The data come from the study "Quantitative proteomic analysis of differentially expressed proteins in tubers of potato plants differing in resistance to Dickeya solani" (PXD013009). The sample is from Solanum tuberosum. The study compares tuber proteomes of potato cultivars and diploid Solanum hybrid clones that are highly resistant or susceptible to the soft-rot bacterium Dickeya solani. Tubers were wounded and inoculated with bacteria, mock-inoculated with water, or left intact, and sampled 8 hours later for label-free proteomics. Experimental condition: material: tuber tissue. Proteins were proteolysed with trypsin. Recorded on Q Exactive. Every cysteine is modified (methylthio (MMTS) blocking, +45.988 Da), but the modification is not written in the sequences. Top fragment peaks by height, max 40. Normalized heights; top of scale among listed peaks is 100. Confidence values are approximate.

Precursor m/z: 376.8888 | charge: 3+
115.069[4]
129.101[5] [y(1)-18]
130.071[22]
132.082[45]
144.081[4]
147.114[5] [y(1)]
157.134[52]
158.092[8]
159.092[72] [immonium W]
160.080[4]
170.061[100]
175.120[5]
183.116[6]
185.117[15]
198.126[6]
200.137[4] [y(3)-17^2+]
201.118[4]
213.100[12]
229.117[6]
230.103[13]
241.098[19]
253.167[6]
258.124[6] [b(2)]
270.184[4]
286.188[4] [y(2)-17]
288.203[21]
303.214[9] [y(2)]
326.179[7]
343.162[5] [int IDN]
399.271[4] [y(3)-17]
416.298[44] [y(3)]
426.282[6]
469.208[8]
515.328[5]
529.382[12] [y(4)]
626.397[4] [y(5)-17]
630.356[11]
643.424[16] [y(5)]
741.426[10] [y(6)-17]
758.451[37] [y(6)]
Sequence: WAIDNILRK
Conf.: 99%
Modified residues: none
Formula: C52H85N15O13
Calculated monoisotopic mass: 1127.6451 Da
Error: -0.5 ppm
Bond coverage: 7 of 8
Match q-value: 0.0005
Organism: Solanum tuberosum
Neutral mass: 1127.645 Da